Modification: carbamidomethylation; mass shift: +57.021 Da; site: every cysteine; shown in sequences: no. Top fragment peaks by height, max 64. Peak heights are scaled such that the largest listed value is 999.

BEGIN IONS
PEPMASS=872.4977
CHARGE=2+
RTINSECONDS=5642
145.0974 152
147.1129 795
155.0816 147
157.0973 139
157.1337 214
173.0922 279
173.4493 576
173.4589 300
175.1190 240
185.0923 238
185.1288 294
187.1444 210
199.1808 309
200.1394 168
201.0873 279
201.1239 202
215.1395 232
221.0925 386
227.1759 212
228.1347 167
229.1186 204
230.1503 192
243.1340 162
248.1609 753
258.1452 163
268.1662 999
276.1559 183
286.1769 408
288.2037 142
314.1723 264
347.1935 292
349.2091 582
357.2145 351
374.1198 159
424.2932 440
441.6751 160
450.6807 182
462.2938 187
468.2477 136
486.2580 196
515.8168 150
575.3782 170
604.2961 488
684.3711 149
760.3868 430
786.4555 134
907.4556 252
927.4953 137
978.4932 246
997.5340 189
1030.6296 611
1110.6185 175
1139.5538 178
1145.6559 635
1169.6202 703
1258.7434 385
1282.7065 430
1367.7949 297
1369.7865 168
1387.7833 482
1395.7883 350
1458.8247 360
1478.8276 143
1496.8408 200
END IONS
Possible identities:
1. ATLAEIDGRIEILTTK (0.99)
Modified residues: none; Monoisotopic mass: 1742.9778 Da; Mass error: +1.7 ppm; Share of listed intensity explained: 68%; Protein: DNA-directed RNA polymerase subunit beta' (rpoC, Q8RHI7); Species: Fusobacterium nucleatum; Measured neutral mass: 1742.981 Da; Stretches of unproven order: A1-T2, G8-R9, I10-E11
Identified fragments:
145.10,a2+
147.11,y1+
155.08,b2-H2O+
157.13,internal-LA-CO
173.09,b2+
185.13,internal-LA
187.14,internal-TL-CO
199.18,internal-IL-CO
201.09,internal-AE
201.12,internal-ID-CO
215.14,internal-TL
227.18,internal-IL
229.12,internal-ID
230.15,y2-H2O+
243.13,internal-EI
248.16,y2+
268.17,b3-H2O+
286.18,b3+
314.17,internal-LAE
349.21,y3+
357.21,b4+
462.29,y4+
468.25,b5-H2O+
486.26,b5+
515.82,y9++
575.38,y5+
786.46,y14++
927.50,b9+
1030.63,y9+
1145.66,y10+
1169.62,b11+
1258.74,y11+
1282.71,b12+
1367.79,a13+
1387.78,y12+
1395.79,b13+
1458.82,y13+
1478.83,b14-H2O+
1496.84,b14+

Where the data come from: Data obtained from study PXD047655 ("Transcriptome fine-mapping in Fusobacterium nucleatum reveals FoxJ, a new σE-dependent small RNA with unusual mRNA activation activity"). organism=Fusobacterium nucleatum subsp. nucleatum ATCC 23726. Experimental condition: strain: ATCC 23726; material: cells; genome: NZ_CP028109.1. Enzyme: trypsin. The instrument was Orbitrap Fusion, and the fragmentation method was HCD.